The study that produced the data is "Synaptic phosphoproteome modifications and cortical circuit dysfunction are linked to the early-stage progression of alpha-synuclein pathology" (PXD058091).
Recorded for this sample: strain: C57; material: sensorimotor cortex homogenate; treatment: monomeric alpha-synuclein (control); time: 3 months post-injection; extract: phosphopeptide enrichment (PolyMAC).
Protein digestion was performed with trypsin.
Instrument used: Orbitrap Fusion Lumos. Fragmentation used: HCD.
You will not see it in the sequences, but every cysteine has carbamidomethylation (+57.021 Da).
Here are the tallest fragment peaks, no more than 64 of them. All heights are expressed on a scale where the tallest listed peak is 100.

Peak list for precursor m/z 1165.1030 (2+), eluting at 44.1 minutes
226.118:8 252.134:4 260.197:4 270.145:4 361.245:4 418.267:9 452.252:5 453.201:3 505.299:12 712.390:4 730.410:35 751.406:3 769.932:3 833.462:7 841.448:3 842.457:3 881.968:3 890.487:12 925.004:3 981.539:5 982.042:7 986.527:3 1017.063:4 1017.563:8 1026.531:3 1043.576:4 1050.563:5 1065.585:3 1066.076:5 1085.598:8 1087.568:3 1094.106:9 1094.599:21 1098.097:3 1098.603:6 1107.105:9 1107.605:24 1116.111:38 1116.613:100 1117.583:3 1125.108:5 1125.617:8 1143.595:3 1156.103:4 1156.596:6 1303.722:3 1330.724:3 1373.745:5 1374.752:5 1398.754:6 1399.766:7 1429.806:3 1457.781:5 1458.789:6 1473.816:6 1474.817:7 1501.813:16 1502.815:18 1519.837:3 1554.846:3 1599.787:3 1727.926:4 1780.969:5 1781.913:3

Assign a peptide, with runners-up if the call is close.
TPALS[+79.9663]PQRPLTTQQPQSGTLK
Chance of being right: 99%
Next best: none in contention

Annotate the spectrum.
260.197	y2
361.245	y3
418.267	y4
505.299	y5
730.410	y7
986.527	y9
1087.568	y10
1398.754	y13
1554.846	y14
890.487	y16^2+
270.145	b3
1599.787	b14
712.390	y7-H2O
841.448	y8-NH3
881.968	y16-NH3^2+
925.004	y17-H3PO4^2+
981.539	y18-H3PO4^2+
1017.063	y19-H3PO4^2+
1065.585	y20-H3PO4^2+
252.134	b3-H2O
452.252	b5-H3PO4
833.462	b8-H3PO4
1373.745	b13-H3PO4
1501.813	b14-H3PO4
751.406	b14-H3PO4^2+
1116.111	precursor-H3PO4^2+
1156.103	precursor-H2O^2+
1156.596	precursor-NH3^2+
982.042	y18-H3PO4^2+ M+1
1017.563	y19-H3PO4^2+ M+1
1374.752	b13-H3PO4 M+1
1399.766	y13 M+1
1502.815	b14-H3PO4 M+1

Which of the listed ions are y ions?
y2, y3, y4, y5, y7, y9, y10, y13, y14 and y16.

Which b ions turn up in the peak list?
b3 and b14.

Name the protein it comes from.
Synapsin-2 (Syn2, Q64332), residues 422 to 442.

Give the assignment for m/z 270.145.
Peak at m/z 270.145, assigned b3: the first 3 residues (TPA), charge 1+.